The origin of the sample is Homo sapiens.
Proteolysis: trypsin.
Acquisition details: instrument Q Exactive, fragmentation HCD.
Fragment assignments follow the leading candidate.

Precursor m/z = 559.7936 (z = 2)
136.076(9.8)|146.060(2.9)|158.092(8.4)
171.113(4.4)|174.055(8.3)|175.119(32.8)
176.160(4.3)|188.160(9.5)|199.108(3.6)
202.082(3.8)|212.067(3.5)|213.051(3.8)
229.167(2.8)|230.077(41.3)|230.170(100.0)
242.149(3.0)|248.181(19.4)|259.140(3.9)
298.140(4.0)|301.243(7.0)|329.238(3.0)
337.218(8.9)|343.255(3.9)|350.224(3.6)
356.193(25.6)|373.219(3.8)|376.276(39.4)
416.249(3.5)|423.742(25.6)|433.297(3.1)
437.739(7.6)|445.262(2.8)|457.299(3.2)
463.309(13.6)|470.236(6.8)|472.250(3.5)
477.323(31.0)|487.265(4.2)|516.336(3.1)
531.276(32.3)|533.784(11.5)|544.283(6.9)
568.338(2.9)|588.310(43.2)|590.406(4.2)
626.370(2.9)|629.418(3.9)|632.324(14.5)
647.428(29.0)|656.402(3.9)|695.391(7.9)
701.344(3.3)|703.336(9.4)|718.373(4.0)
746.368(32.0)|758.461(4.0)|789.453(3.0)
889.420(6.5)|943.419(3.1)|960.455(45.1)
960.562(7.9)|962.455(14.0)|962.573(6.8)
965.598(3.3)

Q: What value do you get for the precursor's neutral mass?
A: 1117.573 Da, from (m/z − 1.00728) × 2.

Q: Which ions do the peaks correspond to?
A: 158.092: y(1)-NH3, 175.119: y(1), 230.170: whole tag, 259.140: y(2)-NH3, 356.193: y(3)-NH3, 373.219: y(3), 416.249: b(1), 470.236: y(4)-NH3, 487.265: y(4), 531.276: b(2), 588.310: y(5), 632.324: b(3), 703.336: y(6), 718.373: a(4), 746.368: b(4)

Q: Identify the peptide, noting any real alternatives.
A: [+229.1629]-WDTNPTR
Confidence: high, 98%

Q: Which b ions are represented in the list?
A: b1, b2, b3 and b4.

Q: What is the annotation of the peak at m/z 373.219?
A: The peak at m/z 373.219 is the ion y(3), which here means the last 3 residues (PTR), charge 1+.

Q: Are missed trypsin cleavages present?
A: No site was missed.

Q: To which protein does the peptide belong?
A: Thrombospondin-1 (THBS1, P07996), residues 1048 to 1054.